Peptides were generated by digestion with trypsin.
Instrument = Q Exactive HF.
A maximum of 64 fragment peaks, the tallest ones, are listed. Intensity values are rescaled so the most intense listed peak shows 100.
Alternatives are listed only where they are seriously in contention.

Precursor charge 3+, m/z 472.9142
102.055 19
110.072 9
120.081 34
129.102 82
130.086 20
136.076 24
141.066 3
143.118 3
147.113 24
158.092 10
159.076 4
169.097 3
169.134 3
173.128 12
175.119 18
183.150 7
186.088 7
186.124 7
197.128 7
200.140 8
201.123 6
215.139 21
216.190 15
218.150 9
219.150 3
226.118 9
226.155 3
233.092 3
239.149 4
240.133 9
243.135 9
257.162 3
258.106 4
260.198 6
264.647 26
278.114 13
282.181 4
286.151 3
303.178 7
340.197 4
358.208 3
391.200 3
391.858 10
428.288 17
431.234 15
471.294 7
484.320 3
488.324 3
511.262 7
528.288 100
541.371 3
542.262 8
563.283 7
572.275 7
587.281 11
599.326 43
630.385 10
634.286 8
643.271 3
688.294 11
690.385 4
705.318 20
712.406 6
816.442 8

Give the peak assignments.
102.055 = immonium E; 136.076 = immonium Y; 158.092 = y1-NH3; 169.097 = int AP; 175.119 = y1; 186.088 = int NA; 215.139 = int IE-CO; 226.118 = int PQ; 243.135 = int IE; 264.647 = y4²⁺; 278.114 = b2; 282.181 = int LAP; 286.151 = y2-NH3; 303.178 = y2; 391.200 = b3; 431.234 = y3; 511.262 = y4-NH3; 528.288 = y4; 599.326 = y5; 634.286 = b5; 688.294 = b6-NH3; 705.318 = b6; 712.406 = y6

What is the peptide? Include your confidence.
YNIENALAPQQR (0.99)

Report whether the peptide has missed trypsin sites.
There are none.